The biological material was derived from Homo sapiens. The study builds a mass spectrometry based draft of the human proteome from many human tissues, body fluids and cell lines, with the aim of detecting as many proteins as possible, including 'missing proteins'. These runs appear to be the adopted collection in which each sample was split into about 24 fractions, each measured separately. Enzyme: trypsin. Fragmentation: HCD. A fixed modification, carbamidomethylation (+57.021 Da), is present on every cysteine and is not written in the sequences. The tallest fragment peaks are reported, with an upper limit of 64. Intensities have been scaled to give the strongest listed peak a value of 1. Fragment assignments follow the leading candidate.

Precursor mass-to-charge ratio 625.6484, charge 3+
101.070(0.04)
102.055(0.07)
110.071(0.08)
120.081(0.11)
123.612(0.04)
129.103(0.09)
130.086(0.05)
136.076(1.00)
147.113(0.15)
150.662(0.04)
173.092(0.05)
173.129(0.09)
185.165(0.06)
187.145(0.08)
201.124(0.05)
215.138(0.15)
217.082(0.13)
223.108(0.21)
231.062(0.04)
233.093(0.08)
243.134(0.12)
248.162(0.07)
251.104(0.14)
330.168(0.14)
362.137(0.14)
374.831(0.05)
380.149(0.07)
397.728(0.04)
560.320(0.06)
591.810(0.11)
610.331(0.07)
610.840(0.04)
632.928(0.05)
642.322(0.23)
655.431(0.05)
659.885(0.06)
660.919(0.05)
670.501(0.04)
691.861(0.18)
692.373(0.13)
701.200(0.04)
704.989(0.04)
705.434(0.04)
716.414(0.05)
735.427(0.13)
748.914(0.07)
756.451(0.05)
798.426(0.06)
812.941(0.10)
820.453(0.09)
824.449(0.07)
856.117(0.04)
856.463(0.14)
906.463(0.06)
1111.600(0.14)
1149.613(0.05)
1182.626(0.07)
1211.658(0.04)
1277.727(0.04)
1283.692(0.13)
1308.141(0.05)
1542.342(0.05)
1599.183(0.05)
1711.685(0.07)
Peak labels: 147.11 (y1 +K); 560.32 (y4 +QRE); 820.45 (y6 +M[+15.9949]L); 591.81 (y9^2+ +AYQ); 642.32 (y10^2+ +T); 691.86 (y11^2+ +V); 251.10 (b2 +YS); 380.15 (b3 +E); 129.10 (y1-H2O); 130.09 (y1-NH3); 610.33 (y10-CH4SO^2+); 233.09 (b2-H2O); 362.14 (b3-H2O); 223.11 (a2); 330.17 (internal SEL); 101.07 (immonium Q); 102.06 (immonium E); 136.08 (immonium Y)
Proposed sequence: YSELVTAYQM[+15.9949]LQREK, probability 99%
Mods: oxidation on M10 | Mass error: -0.5 ppm | Bonds covered: 8 of 14 | Source protein: Golgin subfamily A member 4 (GOLGA4, Q13439) | Position in protein: 157-171 | Neutral mass: 1873.923 Da | Stretches of unproven order: Y1-S2, A7-Q9, M10-L11, Q12-E14